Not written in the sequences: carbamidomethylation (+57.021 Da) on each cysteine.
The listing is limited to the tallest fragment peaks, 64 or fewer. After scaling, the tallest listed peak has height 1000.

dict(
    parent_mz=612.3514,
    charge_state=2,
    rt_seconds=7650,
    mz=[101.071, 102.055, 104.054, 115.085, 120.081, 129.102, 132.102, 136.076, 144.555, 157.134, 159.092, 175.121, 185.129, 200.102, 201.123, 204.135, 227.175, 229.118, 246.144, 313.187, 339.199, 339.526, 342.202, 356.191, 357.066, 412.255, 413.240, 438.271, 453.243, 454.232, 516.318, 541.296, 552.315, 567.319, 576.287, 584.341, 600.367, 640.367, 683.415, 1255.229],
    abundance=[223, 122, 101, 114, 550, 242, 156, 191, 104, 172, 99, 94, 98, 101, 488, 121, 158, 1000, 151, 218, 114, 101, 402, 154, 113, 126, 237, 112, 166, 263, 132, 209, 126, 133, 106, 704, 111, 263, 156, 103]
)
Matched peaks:
| m/z | ion |
|---|---|
| 101.071 | imm Q |
| 132.102 | y1 |
| 157.134 | int(LA-CO) |
| 185.129 | int(LA) |
| 200.102 | int(AQ) |
| 201.123 | a2 |
| 227.175 | int(LL) |
| 229.118 | b2 |
| 246.144 | y2 |
| 313.187 | int(LAQ) |
| 342.202 | b3 |
| 356.191 | y3-H2O |
| 412.255 | int(LAQV) |
| 413.240 | b4 |
| 438.271 | int(QVPL) |
| 453.243 | int(PLQN) |
| 541.296 | b5 |
| 567.319 | y5-NH3 |
| 584.341 | y5 |
| 640.367 | b6 |
| 683.415 | y6 |
Best match: DLLAQVPLQNI - 50%; alternatively DLLAQVPLQNL - 50%
Precursor neutral mass: 1222.688 Da

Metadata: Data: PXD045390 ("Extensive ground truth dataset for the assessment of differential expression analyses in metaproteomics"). Protease: trypsin. Spectra were recorded on Orbitrap Exploris 480 using HCD fragmentation.